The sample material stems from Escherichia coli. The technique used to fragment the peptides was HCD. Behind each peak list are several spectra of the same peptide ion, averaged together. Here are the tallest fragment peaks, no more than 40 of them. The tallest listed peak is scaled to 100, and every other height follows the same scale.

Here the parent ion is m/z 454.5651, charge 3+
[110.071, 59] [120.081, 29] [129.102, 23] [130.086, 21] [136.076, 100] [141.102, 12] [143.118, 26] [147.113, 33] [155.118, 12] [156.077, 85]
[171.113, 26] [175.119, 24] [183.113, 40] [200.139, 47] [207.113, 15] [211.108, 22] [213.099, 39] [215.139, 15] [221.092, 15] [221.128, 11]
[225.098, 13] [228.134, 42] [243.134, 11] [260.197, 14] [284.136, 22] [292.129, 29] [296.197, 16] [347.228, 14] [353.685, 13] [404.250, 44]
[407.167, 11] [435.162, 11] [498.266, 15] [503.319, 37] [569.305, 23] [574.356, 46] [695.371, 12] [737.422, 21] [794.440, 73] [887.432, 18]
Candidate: LNIEAN[+0.9840]HATLAGH
Assignment confidence: 99%
PTMs: deamidation on N6; Elemental formula: C58H92N18O20; Protein match: Xylose isomerase (xylA, P00944); Residues: 265-277
Explained peaks:
m/z 156.08: y1
m/z 213.10: y2
m/z 284.14: y3
m/z 498.27: y5
m/z 569.31: y6
m/z 353.69: y7(2+)
m/z 228.13: b2
m/z 211.11: b2-17
m/z 200.14: a2
m/z 110.07: immonium H